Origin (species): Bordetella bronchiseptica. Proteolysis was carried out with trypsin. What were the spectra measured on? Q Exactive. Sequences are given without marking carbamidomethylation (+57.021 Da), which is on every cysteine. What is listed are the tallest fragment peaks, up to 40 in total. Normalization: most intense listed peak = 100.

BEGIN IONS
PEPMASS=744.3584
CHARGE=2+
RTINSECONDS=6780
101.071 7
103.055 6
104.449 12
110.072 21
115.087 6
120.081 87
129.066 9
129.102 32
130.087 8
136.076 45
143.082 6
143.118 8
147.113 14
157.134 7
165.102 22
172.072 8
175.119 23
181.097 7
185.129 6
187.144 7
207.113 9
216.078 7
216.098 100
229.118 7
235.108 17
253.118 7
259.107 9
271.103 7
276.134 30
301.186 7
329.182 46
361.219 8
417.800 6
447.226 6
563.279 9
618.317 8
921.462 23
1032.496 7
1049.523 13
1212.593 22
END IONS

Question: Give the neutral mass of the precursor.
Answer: That works out to 1486.702 Da: (m/z − 1.00728) × 2.

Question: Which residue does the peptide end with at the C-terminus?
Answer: R (arginine).

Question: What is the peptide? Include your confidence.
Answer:
* FQYQGSTISDVSR [99%]

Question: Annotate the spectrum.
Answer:
imm Q: 101.071
imm F: 120.081
imm Y: 136.076
y1: 175.119
b2-NH3: 259.107
b2: 276.134
y3: 361.219
y5: 563.279
y9: 921.462
y10-NH3: 1032.496
y10: 1049.523
y11: 1212.593

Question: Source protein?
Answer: Peptidoglycan D,D-transpeptidase FtsI (ftsI, A0ABR4RAF9), residues 326 to 338.